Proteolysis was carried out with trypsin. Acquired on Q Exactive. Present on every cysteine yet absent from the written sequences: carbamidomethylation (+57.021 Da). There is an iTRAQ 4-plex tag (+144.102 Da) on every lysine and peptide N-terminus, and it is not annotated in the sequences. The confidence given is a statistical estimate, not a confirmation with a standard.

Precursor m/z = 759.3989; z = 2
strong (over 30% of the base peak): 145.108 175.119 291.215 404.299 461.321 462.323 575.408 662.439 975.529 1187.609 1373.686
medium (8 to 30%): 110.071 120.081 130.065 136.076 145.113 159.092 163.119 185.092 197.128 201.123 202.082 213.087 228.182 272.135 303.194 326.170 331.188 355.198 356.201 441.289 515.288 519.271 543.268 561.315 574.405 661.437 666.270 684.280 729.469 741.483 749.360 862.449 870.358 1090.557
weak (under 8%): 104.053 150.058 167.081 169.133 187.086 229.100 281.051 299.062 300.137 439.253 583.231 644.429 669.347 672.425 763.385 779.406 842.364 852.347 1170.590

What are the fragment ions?
175.119 = y1+ +R, 519.271 = y4+ +MVN, 749.360 = y6+ +TE, 862.449 = y7+ +L, 975.529 = y8+ +L, 1090.557 = y9+ +D, 1187.609 = y10+ +P, 331.188 = b1+ +W, 543.268 = b3+ +PD, 272.135 = y2-NH3+, 1170.590 = y10-NH3+, 303.194 = a1+, 326.170 = internal PDL, 439.253 = internal PDLL, 669.347 = internal PDLLTE, 104.053 = immonium M, 159.092 = immonium W, 145.108 = tag ion

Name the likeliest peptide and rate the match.
WPDLLTEMVNR
Probability: 0.99

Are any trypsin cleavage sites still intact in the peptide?
There are none.

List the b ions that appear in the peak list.
b1 and b3.

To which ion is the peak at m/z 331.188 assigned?
The peak at m/z 331.188 is the ion b1+, which here means the first residue (W), charge 1+.